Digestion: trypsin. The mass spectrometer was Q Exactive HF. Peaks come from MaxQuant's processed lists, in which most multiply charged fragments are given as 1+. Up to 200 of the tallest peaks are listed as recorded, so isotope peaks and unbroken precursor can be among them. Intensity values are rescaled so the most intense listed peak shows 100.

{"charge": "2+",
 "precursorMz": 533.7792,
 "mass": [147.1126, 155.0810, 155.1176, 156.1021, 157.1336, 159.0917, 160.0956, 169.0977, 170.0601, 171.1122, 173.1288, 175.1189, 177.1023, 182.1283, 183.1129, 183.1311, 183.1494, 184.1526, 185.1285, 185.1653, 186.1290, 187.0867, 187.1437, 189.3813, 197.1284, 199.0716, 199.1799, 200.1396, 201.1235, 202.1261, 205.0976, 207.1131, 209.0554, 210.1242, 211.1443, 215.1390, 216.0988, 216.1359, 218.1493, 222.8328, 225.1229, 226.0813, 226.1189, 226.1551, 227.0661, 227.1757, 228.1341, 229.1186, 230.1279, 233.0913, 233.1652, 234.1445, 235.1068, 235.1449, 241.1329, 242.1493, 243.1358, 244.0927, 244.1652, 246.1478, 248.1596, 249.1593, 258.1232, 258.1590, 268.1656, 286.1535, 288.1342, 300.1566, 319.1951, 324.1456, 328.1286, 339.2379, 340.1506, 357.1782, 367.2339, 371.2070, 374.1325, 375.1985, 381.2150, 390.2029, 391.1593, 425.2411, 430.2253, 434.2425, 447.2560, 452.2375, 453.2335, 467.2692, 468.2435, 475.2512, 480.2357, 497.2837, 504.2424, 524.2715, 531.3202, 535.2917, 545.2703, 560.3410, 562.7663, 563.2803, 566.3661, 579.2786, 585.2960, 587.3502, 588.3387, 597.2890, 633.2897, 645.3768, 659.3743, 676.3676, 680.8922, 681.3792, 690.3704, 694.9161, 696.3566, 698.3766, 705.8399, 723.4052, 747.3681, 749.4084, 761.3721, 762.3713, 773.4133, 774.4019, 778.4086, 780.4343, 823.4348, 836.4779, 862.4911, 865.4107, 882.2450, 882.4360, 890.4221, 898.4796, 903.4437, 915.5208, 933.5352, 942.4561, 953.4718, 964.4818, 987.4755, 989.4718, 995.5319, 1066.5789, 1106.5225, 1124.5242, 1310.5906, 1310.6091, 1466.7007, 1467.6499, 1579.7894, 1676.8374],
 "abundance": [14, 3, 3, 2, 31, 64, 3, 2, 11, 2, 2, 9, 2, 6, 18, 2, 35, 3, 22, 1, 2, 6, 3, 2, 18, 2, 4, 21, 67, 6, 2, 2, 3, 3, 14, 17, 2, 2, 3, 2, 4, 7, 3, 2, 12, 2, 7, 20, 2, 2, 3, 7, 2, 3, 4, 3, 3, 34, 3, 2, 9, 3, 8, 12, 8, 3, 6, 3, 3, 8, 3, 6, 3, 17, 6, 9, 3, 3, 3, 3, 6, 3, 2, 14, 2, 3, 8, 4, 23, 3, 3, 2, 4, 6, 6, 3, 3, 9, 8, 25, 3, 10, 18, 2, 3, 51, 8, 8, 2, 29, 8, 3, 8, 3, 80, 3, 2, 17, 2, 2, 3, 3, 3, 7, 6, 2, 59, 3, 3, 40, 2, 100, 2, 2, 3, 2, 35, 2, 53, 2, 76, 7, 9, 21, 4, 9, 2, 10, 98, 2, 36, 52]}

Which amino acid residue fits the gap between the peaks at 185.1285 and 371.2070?
It works out to 186.0785, which fits tryptophan (W) (residue mass 186.0793).

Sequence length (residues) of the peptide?
9 amino acid residues.

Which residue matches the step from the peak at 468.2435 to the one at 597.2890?
The separation is 129.0455, consistent with glutamate (E) at residue mass 129.0426.

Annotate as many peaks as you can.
[(147.1126, "y1"), (157.1336, "a2"), (159.0917, "Imm-W"), (160.0956, "Imm-W 13C"), (185.1285, "b2"), (216.1359, "y2-H2O"), (234.1445, "y2"), (371.2070, "b3"), (381.2150, "y3"), (468.2435, "y4"), (579.2786, "y5-H2O"), (597.2890, "y5"), (696.3566, "y6"), (865.4107, "y7-NH3"), (882.4360, "y7"), (953.4718, "y8")]

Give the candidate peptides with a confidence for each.
LAWVESFSK
Estimated probability: 90%
Lower-ranked matches: none